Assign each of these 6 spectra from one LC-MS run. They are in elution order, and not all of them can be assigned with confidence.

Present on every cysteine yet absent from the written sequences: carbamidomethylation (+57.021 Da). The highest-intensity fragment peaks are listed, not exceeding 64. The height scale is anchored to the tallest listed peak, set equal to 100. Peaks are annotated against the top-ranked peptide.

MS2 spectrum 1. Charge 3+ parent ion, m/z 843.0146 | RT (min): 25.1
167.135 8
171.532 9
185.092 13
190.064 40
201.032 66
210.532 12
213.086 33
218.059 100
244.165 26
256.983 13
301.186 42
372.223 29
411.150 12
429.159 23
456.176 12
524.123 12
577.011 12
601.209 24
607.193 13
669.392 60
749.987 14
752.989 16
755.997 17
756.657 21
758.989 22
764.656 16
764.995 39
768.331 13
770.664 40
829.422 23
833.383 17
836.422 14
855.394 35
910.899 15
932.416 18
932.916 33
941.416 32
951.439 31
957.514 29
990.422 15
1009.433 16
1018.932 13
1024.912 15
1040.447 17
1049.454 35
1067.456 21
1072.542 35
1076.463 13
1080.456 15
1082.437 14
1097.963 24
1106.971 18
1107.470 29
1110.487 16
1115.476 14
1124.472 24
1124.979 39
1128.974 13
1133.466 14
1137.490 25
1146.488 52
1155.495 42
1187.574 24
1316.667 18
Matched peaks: 244.165 (y2 +PK), 301.186 (y3 +G), 372.223 (y4 +A), 669.392 (y7 +PTV), 829.422 (y8 +C), 957.514 (y9 +K), 1072.542 (y10 +D), 1187.574 (y11 +D), 855.394 (y16++), 941.416 (y18++ +GD), 1049.454 (y20++ +TD), 1106.971 (y21++ +D), 1155.495 (y22++ +P), 770.664 (y22+++), 218.059 (b2 +GC), 932.416 (y18-H2O++), 990.422 (y19-NH3++), 1040.447 (y20-H2O++), 1097.963 (y21-H2O++), 1146.488 (y22-H2O++), 190.064 (a2), 185.092 (int. PD-CO), 213.086 (int. PD), 429.159 (int. PDTD), 601.209 (int. PDTDGD), 932.916 (y18-H2O++ isotope), 1107.470 (y21++ isotope)
Putative peptide: GCPDTDGDGIADKDDKCPTVAGPK and a calcium ion in place of two protons (+37.947 Da), position not fixed by the fragments - 90%

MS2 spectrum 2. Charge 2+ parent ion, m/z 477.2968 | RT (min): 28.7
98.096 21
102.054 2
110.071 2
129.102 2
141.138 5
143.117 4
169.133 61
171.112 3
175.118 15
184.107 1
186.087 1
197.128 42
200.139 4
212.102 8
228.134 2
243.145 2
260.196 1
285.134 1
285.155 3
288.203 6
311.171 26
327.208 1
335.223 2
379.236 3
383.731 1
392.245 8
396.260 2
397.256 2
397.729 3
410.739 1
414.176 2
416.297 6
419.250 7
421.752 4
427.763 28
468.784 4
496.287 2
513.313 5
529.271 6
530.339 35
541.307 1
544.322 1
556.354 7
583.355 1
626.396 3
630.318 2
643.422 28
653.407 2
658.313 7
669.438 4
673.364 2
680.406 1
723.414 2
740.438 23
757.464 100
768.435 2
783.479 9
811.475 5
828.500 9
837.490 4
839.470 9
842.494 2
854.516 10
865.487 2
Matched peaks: no assignments
Putative peptide: unknown

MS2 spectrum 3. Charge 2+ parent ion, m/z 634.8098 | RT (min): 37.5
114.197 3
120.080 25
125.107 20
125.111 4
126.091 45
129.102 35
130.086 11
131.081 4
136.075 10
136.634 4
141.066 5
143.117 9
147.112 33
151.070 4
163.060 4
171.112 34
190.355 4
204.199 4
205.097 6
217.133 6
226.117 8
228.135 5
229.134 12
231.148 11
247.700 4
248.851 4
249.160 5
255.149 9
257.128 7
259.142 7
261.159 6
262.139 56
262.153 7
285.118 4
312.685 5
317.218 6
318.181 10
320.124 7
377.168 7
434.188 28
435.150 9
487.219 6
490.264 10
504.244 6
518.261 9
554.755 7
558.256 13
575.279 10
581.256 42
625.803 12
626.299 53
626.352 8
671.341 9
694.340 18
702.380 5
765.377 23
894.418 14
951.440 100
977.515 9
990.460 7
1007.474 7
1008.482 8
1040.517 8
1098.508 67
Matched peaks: 147.112 (y1 +K), 262.139 (y2 +D), 377.168 (y3 +D), 434.188 (y4 +G), 581.256 (y5 +F), 694.340 (y6 +I), 765.377 (y7 +A), 894.418 (y8 +E), 951.440 (y9 +G), 1098.508 (y10 +F), 171.112 (b1 +[+42.0106]-K), 318.181 (b2 +F), 504.244 (b4 +GE), 575.279 (b5 +A), 1007.474 (b9), 129.102 (y1-H2O), 130.086 (y1-NH3), 487.219 (b4-NH3), 558.256 (b5-NH3), 671.341 (b6-NH3), 990.460 (b9-NH3), 143.117 (a1), 625.803 (precursor-H2O++), 626.299 (precursor-NH3++), 205.097 (int. FG), 261.159 (int. IF), 320.124 (int. FGD), 435.150 (int. FGDD), 120.080 (imm F), 1008.482 (b9 isotope)
Putative peptide: [+42.0106]-KFGEAIFGDDK - 90%

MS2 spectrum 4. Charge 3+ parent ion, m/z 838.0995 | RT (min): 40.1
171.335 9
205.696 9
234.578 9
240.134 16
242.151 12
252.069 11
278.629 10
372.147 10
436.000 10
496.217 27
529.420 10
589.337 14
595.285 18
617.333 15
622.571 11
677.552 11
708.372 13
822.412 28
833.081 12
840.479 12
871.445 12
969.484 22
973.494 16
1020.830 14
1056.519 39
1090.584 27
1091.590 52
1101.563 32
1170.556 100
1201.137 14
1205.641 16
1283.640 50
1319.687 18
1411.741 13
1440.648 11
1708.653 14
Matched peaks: 496.217 (y4), 595.285 (y5 +V), 708.372 (y6 +L), 822.412 (y7 +N), 969.484 (y8 +F), 1056.519 (y9 +S), 1170.556 (y10 +N), 1283.640 (y11 +I), 1411.741 (y12 +K), 617.333 (b5), 973.494 (b8 +LQD), 1101.563 (b9 +Q), 589.337 (a5), 242.151 (int. LQ)
Putative peptide: KIM[+15.9949]DILQDQKINSFNLVTGM[+31.9898]R - 85%

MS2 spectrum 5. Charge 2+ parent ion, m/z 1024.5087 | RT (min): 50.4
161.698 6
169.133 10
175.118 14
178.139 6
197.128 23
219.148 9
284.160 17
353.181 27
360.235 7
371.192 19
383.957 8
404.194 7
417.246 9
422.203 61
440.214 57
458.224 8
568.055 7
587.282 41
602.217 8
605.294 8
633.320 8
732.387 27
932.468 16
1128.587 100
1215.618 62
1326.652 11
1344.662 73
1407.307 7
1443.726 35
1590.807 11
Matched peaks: 175.118 (y1 +R), 417.246 (y3 +IE), 633.320 (y5 +SE), 732.387 (y6 +V), 932.468 (y8 +AE), 1128.587 (y10 +PV), 1215.618 (y11 +S), 1344.662 (y12 +E), 1443.726 (y13 +V), 1590.807 (y14 +F), 197.128 (b2 +[+26.0157]-IG), 284.160 (b3 +S), 371.192 (b4 +S), 458.224 (b5 +S), 605.294 (b6 +F), 1326.652 (y12-H2O), 353.181 (b4-H2O), 440.214 (b5-H2O), 587.282 (b6-H2O), 169.133 (a2)
Putative peptide: [+26.0157]-IGSSSFVESPVAEVSEIER - 90%

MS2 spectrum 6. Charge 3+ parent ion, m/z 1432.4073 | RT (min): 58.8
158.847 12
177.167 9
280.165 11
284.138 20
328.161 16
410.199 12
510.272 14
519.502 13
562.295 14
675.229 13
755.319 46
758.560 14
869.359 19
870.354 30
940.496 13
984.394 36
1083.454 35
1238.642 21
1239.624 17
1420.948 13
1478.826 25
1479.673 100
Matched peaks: 755.319 (y7), 870.354 (y8 +N[+0.9840]), 984.394 (y9 +N), 1083.454 (y10 +V), 1479.673 (y13 +PWI), 1478.826 (b14), 284.138 (int. PW), 328.161 (int. VNN), 510.272 (int. PPFPA)
Putative peptide: IKPPFPAVSGLWANPTVVNNVETIATVPWIVNN[+0.9840]SGDDYAK - 45% / IKPPFPAVSGLWANPTVVNNVETIATVPWIVN[+0.9840]NSGDDYAK - 15%
The peaks do not settle the modification site.

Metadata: Sample source (organism): Flavobacterium johnsoniae UW101. Sample details: strain: UW101; extract: SDS-PAGE gel bands, trypsin digest. Proteins were proteolysed with trypsin. Data acquired on Orbitrap Fusion Lumos.